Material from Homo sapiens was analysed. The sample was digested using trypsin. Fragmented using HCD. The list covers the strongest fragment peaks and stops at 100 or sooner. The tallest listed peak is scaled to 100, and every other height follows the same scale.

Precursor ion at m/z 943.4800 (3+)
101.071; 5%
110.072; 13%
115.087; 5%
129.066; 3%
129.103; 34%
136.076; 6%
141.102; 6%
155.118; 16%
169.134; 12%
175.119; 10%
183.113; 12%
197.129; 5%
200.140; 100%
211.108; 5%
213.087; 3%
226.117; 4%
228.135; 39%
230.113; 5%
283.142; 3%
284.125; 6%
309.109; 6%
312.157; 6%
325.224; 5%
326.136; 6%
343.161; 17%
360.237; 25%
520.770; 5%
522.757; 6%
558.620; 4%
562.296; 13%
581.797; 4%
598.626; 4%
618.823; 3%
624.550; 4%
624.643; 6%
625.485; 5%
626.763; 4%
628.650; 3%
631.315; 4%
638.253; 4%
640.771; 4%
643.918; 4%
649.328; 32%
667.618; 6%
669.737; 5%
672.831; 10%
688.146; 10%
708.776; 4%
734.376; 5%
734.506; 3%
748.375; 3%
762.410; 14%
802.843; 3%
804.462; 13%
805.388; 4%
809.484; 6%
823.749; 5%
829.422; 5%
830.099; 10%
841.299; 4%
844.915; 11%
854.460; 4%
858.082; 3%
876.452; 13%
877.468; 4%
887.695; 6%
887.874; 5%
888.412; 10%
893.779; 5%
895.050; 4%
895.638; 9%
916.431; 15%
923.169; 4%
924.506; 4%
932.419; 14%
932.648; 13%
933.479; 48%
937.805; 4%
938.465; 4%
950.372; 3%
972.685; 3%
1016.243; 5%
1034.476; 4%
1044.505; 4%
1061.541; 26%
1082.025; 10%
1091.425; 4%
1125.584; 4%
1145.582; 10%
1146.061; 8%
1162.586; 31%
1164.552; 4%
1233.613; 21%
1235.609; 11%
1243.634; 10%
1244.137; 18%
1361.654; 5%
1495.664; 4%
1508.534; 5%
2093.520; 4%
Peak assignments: 101.071 = immonium Q, 129.103 = y1-H2O, 169.134 = int. PV-CO, 197.129 = int. PV, 200.140 = a2, 211.108 = b2-NH3, 213.087 = int. DP, 228.135 = b2, 230.113 = int. TQ, 312.157 = int. DPV, 325.224 = int. PVK, 326.136 = b3-NH3, 343.161 = b3, 360.237 = y3, 522.757 = y10-NH3++, 562.296 = y5, 581.797 = y11++, 631.315 = y6-H2O, 649.328 = y6, 672.831 = y13-NH3++, 734.376 = b13++, 762.410 = y7, 829.422 = y23+++, 876.452 = y8, 933.479 = y9, 937.805 = p-NH3+++, 1044.505 = y10-NH3, 1061.541 = y10, 1082.025 = b20-NH3++, 1145.582 = y21++, 1162.586 = y11, 1233.613 = y12, 1243.634 = y23++, 1244.137 = y23++ iso1
Ranking:
#1 NIDPVKNKEINSDQATQGNISSDRGK [very high, 99%]
Formula: C115H194N38O45
Monoisotopic mass: 2827.4060 Da
Error: +4.3 ppm
Explained intensity: 58%
Cleavages seen: 13 of 25
Source protein: Sister chromatid cohesion protein PDS5 homolog A (PDS5A, Q29RF7)
Protein positions: 1212-1237
Neutral mass: 2827.418 Da
Order not shown by the fragments: N1-I2, P4-V5, K6-D13, S22-D23, R24-K26